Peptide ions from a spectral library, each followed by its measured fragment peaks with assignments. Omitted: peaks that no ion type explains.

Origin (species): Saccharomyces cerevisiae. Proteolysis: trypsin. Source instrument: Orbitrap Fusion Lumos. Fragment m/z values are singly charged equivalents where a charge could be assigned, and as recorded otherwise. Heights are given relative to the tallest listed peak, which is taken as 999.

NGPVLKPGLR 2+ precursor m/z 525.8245
197.129 , 100 "internal PV"
242.186 , 60 "internal LK"
252.098 , 69 "b3-NH3"
254.150 , 60 "internal GPV"
269.124 , 98 "b3"
340.198 , 58 "a4"
351.167 , 101 "b4-NH3"
367.237 , 36 "internal GPVL"
368.194 , 46 "b4"
425.252 , 46 "y4-NH3"
442.278 , 768 "y4"
468.804 , 224 "y9++"
517.312 , 402 "precursor-NH3++"
570.373 , 423 "y5"
683.458 , 637 "y6"
782.526 , 206 "y7"
879.579 , 698 "y8"
1050.644 , 999 "precursor"
Match probability: 99%

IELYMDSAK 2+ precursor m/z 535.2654
200.140 , 109 "y2-H2O"
201.123 , 246 "y2-NH3"
215.139 , 630 "a2"
243.134 , 528 "b2"
305.182 , 187 "y3"
420.211 , 143 "y4"
551.252 , 187 "y5"
714.315 , 251 "y6"
827.399 , 999 "y7"
Match probability: 99%

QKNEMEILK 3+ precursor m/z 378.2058
199.181 , 165 "internal IL-CO"
215.139 , 381 "internal EI-CO"
225.124 , 51 "internal EI-H2O"
226.082 , 72 "internal NE-H2O"
227.176 , 70 "internal IL"
239.150 , 159 "b2-H2O"
240.134 , 407 "b2-NH3"
242.187 , 142 "y2-H2O"
243.134 , 261 "internal EI"
244.093 , 143 "internal NE"
260.197 , 999 "y2"
261.091 , 190 "internal EM"
354.178 , 279 "b3-NH3"
371.204 , 60 "b3"
373.282 , 357 "y3"
374.176 , 105 "internal MEI"
375.134 , 89 "internal NEM"
390.134 , 60 "internal EME"
482.238 , 104 "b4-H2O"
483.221 , 626 "b4-NH3"
484.314 , 476 "y4-H2O"
502.325 , 586 "y4"
503.226 , 260 "internal KNEM"
614.263 , 93 "b5-NH3"
633.366 , 141 "y5"
742.315 , 188 "b6-H2O"
762.406 , 83 "y6"
876.450 , 91 "y7"
Match probability: 99%

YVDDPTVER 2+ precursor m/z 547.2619
235.145 , 640 "a2"
263.140 , 89 "b2"
378.167 , 36 "b3"
601.332 , 999 "y5"
716.358 , 130 "y6"
831.386 , 788 "y7"
930.454 , 134 "y8"
1093.522 , 240 "precursor"
Match probability: 99%

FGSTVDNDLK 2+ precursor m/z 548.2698
189.087 , 76 "internal ST"
201.123 , 57 "internal TV"
205.097 , 455 "b2"
230.077 , 34 "internal DN"
242.186 , 44 "y2-H2O"
260.197 , 339 "y2"
274.119 , 96 "b3-H2O"
292.129 , 109 "b3"
345.105 , 135 "internal DND"
375.166 , 65 "b4-H2O"
375.224 , 65 "y3"
437.220 , 54 "y8-H2O++"
444.175 , 56 "internal VDND"
465.731 , 75 "y9-H2O++"
489.268 , 199 "y4"
539.264 , 35 "precursor-H2O++"
587.271 , 54 "y5-NH3"
604.295 , 554 "y5"
703.363 , 635 "y6"
786.402 , 40 "y7-H2O"
804.411 , 456 "y7"
818.333 , 39 "b8-H2O"
873.433 , 46 "y8-H2O"
891.443 , 708 "y8"
930.451 , 215 "y9-H2O"
948.465 , 999 "y9"
Match probability: 99%